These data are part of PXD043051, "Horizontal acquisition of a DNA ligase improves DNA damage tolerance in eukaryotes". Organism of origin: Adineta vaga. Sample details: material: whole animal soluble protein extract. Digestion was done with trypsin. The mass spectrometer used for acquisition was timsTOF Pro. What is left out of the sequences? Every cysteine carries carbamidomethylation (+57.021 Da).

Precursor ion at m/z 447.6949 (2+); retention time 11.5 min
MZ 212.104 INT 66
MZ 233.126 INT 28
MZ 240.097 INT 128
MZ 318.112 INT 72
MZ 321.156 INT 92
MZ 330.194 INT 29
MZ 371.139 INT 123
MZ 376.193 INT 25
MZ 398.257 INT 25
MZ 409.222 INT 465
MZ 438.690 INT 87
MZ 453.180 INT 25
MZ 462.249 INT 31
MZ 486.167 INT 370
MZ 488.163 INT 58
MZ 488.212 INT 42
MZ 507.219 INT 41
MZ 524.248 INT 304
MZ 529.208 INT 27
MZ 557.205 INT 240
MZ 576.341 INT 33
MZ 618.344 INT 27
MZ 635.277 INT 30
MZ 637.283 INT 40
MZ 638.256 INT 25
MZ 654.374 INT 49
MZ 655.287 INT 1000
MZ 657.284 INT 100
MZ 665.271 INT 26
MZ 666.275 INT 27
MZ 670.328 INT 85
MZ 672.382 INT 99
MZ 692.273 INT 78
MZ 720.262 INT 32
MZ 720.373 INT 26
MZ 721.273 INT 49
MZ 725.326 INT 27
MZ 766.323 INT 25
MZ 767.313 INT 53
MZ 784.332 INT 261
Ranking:
  QE[Dehydrated]MDAYR | 30%
  something else | 70%
Neutral mass: 893.375 Da
What each peak is: 409.222 y3, 524.248 y4, 655.287 y5, 766.323 y6, 240.097 b2, 371.139 b3, 486.167 b4, 557.205 b5, 720.262 b6, 321.156 y2-NH3, 507.219 y4-NH3, 637.283 y5-H2O, 638.256 y5-NH3, 212.104 a2, 529.208 a5, 692.273 a6, 438.690 precursor-H2O^2, 318.112 internal-MDA